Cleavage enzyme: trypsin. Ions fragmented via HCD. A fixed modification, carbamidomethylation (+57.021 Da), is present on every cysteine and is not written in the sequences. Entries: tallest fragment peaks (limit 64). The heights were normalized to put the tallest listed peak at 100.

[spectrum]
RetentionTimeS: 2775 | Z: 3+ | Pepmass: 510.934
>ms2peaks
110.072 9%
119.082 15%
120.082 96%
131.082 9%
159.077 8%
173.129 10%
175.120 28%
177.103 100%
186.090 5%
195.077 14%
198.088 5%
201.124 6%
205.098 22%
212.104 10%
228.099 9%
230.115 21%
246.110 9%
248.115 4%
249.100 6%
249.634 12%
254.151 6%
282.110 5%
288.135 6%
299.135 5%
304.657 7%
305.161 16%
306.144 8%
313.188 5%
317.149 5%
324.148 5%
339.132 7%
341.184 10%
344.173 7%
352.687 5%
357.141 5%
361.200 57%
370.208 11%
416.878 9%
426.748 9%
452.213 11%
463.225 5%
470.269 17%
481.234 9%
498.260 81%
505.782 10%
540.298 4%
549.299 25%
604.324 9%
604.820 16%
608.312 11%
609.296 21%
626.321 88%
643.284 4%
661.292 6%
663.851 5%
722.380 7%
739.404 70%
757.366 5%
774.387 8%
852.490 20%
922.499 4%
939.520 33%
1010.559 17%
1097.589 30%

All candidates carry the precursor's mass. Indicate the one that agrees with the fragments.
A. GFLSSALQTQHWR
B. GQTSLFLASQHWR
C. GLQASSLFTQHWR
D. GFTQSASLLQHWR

Final answer: D, GFTQSASLLQHWR.

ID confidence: confident
Explained peaks: 175.12 y1, 361.20 y2, 498.26 y3, 249.63 y3^2, 626.32 y4, 739.40 y5, 370.21 y5^2, 852.49 y6, 426.75 y6^2, 939.52 y7, 470.27 y7^2, 1010.56 y8, 505.78 y8^2, 1097.59 y9, 549.30 y9^2, 663.85 y11^2, 205.10 b2, 306.14 b3, 344.17 y2-17, 481.23 y3-17, 608.31 y4-18, 609.30 y4-17, 722.38 y5-17, 922.50 y7-17, 540.30 y9-18^2, 604.32 y10-18^2, 604.82 y10-17^2, 288.14 b3-18, 661.29 b7-18, 774.39 b8-18, 177.10 a2, 131.08 internal SA-28, 159.08 internal SA, 173.13 internal SL-28, 201.12 internal SL, 212.10 internal TQ-18, 228.10 internal SAS-18, 230.12 internal TQ, 246.11 internal SAS, 299.14 internal TQS-18, 317.15 internal TQS, 324.15 internal HW, 110.07 Imm-H, 120.08 Imm-F